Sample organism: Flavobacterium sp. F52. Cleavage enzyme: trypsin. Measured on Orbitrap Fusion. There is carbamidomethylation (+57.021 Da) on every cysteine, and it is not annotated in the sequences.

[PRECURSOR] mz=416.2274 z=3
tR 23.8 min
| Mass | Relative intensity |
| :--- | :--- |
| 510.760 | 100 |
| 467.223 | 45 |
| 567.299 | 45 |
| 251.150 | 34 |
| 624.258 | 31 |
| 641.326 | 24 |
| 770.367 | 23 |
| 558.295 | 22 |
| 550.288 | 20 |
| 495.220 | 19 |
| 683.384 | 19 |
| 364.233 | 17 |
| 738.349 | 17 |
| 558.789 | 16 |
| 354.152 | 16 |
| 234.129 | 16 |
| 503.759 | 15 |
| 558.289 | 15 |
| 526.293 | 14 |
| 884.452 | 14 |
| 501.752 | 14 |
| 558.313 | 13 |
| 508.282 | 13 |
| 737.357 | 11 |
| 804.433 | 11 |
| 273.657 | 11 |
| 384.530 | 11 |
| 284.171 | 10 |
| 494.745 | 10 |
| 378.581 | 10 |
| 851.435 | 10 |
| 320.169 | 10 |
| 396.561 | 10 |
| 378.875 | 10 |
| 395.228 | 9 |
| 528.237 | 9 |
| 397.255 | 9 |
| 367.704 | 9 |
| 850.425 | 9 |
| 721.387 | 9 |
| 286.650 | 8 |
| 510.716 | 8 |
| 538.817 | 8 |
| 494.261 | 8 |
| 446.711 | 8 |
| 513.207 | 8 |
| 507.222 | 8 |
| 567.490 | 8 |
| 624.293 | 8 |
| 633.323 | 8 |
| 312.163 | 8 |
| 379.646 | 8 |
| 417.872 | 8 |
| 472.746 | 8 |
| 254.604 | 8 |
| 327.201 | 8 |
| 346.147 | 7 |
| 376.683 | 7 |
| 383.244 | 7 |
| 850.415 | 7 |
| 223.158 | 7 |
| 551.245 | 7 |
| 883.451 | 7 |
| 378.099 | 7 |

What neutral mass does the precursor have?
1245.660 Da, the result of (m/z minus 1.00728) times 3.

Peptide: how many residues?
Residue count: 10.

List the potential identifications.
LLHLEDELHK
Posterior probability: 90%

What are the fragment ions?
284.171,y2
312.163,y5-18^2
364.233,b3
376.683,y6-18^2
397.255,y3
495.220,int HLED
501.752,y8-18^2
508.282,y4-18
510.760,y8^2
526.293,y4
558.295,y9-18^2
558.789,y9-17^2
567.299,y9^2
624.293,y5-17
641.326,y5
721.387,b6
770.367,y6
850.425,b7
883.451,y7

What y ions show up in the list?
y2, y3, y4, y5, y6, y7, y8 and y9.

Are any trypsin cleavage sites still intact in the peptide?
None present.